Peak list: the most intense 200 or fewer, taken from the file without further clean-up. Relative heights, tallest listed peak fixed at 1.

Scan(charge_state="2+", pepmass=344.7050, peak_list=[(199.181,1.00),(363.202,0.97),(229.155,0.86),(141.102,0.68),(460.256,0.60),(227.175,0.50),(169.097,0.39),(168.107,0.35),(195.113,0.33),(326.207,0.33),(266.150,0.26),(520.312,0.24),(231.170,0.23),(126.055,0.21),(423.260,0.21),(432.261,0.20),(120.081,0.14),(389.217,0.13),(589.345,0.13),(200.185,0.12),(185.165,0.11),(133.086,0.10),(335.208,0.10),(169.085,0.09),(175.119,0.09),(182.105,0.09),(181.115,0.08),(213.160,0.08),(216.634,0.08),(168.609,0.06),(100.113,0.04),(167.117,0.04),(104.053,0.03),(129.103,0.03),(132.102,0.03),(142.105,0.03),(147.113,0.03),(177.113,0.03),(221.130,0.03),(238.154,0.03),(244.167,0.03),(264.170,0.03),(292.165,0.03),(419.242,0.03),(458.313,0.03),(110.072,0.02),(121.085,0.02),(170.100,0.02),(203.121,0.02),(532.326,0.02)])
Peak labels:
326.207,y3
423.260,y4
520.312,y5
169.097,b2
266.150,b3
363.202,b4
195.113,y2-H2O
141.102,a2
238.154,a3
335.208,a4
292.165,internal PPP
142.105,a2 isotope
170.100,b2 isotope
Proposed peptide: APPPIPP, 65%
Precursor neutral mass: 687.395 Da

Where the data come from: The analysed material came from Mus musculus. Sample conditions: material: brain. The protease used was trypsin. Measurements were performed with Q Exactive as the instrument.